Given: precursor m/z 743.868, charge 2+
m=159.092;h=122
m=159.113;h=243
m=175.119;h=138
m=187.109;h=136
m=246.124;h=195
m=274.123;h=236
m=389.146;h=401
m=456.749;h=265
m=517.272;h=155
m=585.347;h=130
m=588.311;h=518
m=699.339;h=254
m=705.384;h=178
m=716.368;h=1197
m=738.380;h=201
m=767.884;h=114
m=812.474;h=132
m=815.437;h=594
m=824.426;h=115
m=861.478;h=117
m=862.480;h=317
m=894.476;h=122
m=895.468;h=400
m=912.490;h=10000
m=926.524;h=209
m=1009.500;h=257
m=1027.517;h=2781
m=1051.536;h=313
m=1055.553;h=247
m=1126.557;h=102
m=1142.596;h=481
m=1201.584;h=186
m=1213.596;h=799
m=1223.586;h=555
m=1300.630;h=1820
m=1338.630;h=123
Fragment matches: W immonium 159.09, a2 159.11, y1 175.12, b2 187.11, internal SWD 389.15, y8²⁺ 456.75, y4 517.27, y5 588.31, y6-NH3 699.34, y6 716.37, y7 815.44, y8-H2O 894.48, y8-NH3 895.47, y8 912.49, y9-H2O 1009.50, y9 1027.52, y10 1213.60, y11 1300.63
Peptide call: SVSWDPVQANIDR
Estimated confidence: 99%
Modified residues: none
Theoretical neutral mass: 1485.7212 Da
Bond coverage: 9 of 12
Species: Mus musculus
Precursor neutral mass: 1485.721 Da
Termini: one end was not made by the enzyme
Order not shown by the fragments: S1-V2, N10-D12

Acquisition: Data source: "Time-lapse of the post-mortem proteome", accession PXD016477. Origin (species): Mus musculus. This study follows the proteome of the mouse mandible (dentary) through post-mortem time to see which cellular pathways persist or change after death. Dentaries from adult male mice kept at 21 °C after death were collected at 1, 3, 6, 24, 96, 168 and 720 h post-mortem, with three or four dentaries per time point, and compared by label-free spectral counting. Dentaries cleaned, crushed, HCl-demineralised; pellet resuspended in ammonium bicarbonate/DTT/urea, trypsin digested; nano-LC C18 120 min gradient on Q Exactive, DDA top-10, label-free spectral counting. Sample conditions: strain: CBB6F1; material: mandible (dentary); genotype: wild type; treatment: post-mortem at 21 °C; time: 24 h post-mortem. Protease for the digest: trypsin. The mass spectrometer was Q Exactive.